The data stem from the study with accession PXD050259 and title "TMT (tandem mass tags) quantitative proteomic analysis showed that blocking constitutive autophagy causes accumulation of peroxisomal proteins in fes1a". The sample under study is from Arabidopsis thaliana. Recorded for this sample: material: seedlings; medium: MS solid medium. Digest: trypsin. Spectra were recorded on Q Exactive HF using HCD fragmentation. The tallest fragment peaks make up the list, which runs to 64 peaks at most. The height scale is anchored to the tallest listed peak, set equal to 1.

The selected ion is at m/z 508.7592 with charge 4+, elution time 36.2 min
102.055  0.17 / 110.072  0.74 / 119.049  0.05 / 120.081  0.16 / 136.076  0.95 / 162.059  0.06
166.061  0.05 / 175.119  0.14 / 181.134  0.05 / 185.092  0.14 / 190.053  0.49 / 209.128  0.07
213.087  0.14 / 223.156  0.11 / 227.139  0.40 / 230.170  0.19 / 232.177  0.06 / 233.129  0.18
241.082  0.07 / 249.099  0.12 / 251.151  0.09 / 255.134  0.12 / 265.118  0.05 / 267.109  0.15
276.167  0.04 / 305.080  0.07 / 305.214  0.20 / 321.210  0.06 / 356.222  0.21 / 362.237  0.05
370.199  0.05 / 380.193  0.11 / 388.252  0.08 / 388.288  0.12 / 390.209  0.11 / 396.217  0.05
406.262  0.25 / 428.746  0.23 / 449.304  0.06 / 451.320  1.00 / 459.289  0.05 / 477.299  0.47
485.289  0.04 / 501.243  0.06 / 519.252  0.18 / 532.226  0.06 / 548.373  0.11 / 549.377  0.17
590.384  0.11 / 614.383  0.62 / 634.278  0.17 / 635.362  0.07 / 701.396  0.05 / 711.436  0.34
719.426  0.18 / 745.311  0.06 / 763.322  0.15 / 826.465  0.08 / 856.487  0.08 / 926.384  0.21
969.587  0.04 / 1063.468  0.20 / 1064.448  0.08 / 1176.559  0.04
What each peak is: {"175.119": "y1", "276.167": "y2", "390.209": "y3", "519.252": "y4", "634.278": "y5", "763.322": "y6", "926.384": "y7", "532.226": "y8²⁺", "406.262": "b1", "477.299": "b2", "590.384": "b3", "719.426": "b4", "856.487": "b5", "428.746": "b5²⁺", "485.289": "b6²⁺", "501.243": "y4-H2O", "745.311": "y6-H2O", "459.289": "b2-H2O", "449.304": "a2", "380.193": "internal-IEH", "102.055": "immonium E", "110.072": "immonium H", "136.076": "immonium Y", "305.214": "cleaved tag"}
ID: (+304.21)-TAIEHIHYEDENTR - 99%
Elemental formula: C81[13C]7H135N23[15N]2O30 | Calculated monoisotopic mass: 2030.9982 Da | Error: +4.7 ppm | Neutral mass: 2031.008 Da | Residues the ladder does not order: none